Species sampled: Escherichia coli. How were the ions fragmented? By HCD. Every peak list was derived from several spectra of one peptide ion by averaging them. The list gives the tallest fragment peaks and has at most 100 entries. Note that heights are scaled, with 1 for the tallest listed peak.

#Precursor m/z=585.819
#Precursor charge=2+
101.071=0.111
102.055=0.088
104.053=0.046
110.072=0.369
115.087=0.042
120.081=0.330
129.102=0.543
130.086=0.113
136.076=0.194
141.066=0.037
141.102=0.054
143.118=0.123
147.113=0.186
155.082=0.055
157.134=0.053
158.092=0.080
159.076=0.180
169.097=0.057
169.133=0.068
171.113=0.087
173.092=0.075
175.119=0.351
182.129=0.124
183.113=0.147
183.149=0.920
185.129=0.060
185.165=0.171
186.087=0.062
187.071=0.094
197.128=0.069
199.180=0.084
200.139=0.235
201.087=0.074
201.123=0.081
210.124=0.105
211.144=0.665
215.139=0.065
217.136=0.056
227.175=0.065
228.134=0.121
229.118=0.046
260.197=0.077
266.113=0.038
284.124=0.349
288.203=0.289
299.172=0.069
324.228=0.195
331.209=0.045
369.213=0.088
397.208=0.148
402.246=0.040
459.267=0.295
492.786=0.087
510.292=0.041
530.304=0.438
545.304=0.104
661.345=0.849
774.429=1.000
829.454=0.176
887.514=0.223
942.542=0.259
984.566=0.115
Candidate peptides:
* DAPIIMAGAGVR, confident
Molecular formula: C50H87N15O15S | Calculated monoisotopic mass: 1169.6227 Da | Intensity explained: 43% | Protein match: PF03932 family protein CutC (cutC, P67826) | Location: 169-180 | Order not fixed by the main ion series: D1-A2, G10-V11
Ion assignments: imm(M) (104.053) | y1-NH3 (158.092) | a2 (159.076) | y1 (175.119) | int. GAG (186.087) | b2 (187.071) | int. AGV (228.134) | b3-H2O (266.113) | b3 (284.124) | int. PII (324.228) | y3 (331.209) | a4 (369.213) | b4 (397.208) | y4 (402.246) | y5 (459.267) | y10++ (492.786) | b5 (510.292) | y6 (530.304) | y7 (661.345) | y8 (774.429) | y9 (887.514) | y10 (984.566)